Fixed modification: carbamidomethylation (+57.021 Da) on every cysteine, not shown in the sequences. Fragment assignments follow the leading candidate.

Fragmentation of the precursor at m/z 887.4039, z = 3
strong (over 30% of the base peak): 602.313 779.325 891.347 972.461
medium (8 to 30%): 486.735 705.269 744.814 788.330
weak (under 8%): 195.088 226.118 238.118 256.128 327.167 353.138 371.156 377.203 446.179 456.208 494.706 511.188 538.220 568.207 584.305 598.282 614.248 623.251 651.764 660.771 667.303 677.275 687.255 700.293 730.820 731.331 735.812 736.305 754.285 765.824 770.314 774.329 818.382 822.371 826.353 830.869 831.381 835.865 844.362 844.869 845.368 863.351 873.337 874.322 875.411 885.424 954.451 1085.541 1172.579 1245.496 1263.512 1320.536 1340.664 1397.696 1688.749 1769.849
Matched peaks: 377.20 [y3 +TEK]; 602.31 [y5 +PQ]; 818.38 [y7 +SE]; 875.41 [y8 +G]; 972.46 [y9 +P]; 486.74 [y9++]; 1085.54 [y10 +I]; 1172.58 [y11 +S]; 1340.66 [y13 +PA]; 1397.70 [y14 +G]; 1769.85 [y18]; 885.42 [y18++]; 195.09 [b2 +HG]; 511.19 [b5 +NSD]; 568.21 [b6 +G]; 705.27 [b7 +H]; 353.14 [b7++]; 891.35 [b8 +W]; 446.18 [b8++]; 494.71 [b9++ +P]; 538.22 [b10++ +S]; 1263.51 [b12 +ST]; 1320.54 [b13 +G]; 660.77 [b13++]; 744.81 [b15++ +PA]; 788.33 [b16++ +S]; 1688.75 [b17 +I]; 844.87 [b17++]; 584.31 [y5-H2O]; 954.45 [y9-H2O]; 687.26 [b7-H2O]; 873.34 [b8-H2O]; 874.32 [b8-NH3]; 1245.50 [b12-H2O]; 623.25 [b12-H2O++]; 651.76 [b13-H2O++]; 700.29 [b14-H2O++]; 735.81 [b15-H2O++]; 736.31 [b15-NH3++]; 779.33 [b16-H2O++]; 835.87 [b17-H2O++]; 677.28 [a7]; 863.35 [a8]; 226.12 [int(PQ)]; 238.12 [int(TGP-H2O)]; 256.13 [int(TGP)]; 327.17 [int(PQT)]; 371.16 [int(PGSE)]; 456.21 [int(EPQT)]; 845.37 [b17++ isotope]
Interpretation: HGNSDGHWPSSTGPASIPGSEPQTEK (prob. 99%)
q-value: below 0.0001
Protein match: Ankyrin repeat and SAM domain-containing protein 3 (Anks3, Q9CZK6)
Residues: 395-420
Organism: Mus musculus
Observed mass: 2659.190 Da
Residues whose order the peaks leave open: H1-G2, N3-D5, S11-T12, P14-A15, S20-E21, P22-Q23, T24-K26

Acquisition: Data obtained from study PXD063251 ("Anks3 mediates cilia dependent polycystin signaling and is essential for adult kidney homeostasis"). Derived from Mus musculus. The study asks how Anks3 mediates cilia-dependent polycystin signaling in the kidney. Anks3 was immunoprecipitated from primary kidney cell cultures of an inducible Pkd1 conditional mouse line, with (Pkd1 knockout) or without (wild type) in vitro doxycycline induction, three mice each. The Anks3 interactors and phosphorylation changes were compared by label-free proteomics. The protease here was trypsin. The instrument used was Q Exactive Plus.